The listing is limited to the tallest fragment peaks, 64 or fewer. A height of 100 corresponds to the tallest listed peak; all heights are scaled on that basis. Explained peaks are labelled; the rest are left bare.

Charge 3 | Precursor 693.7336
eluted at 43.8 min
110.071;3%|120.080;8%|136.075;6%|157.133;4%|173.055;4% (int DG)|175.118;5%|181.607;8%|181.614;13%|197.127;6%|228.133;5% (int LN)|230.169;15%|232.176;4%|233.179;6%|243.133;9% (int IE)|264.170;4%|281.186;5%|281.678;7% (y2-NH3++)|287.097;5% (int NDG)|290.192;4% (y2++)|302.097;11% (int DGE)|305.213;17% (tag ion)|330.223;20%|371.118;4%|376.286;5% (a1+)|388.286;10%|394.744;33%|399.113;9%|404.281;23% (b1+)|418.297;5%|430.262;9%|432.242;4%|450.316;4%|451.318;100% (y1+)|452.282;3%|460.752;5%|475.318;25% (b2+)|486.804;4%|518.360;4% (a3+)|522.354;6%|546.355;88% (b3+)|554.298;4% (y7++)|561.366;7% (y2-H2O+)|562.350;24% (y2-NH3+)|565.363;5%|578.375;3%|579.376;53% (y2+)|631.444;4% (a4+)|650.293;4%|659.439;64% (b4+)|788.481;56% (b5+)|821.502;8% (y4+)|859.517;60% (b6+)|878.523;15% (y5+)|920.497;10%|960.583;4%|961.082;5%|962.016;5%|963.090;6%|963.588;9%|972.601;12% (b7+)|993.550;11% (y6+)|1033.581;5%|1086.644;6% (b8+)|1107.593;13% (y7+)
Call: (+304.21)-VAAIEALNDGELQK(+304.21), 0.99
Error: -3.8 ppm
Explained intensity: 71%
Order taken from the database: E11-L12

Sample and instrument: Derived from Homo sapiens. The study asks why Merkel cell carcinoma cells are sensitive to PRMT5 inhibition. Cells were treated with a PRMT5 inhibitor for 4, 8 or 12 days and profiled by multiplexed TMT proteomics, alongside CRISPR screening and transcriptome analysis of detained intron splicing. Sample conditions: material: Merkel cell carcinoma cells. Protein cleavage by trypsin. Acquisition details: instrument Orbitrap Eclipse, fragmentation HCD.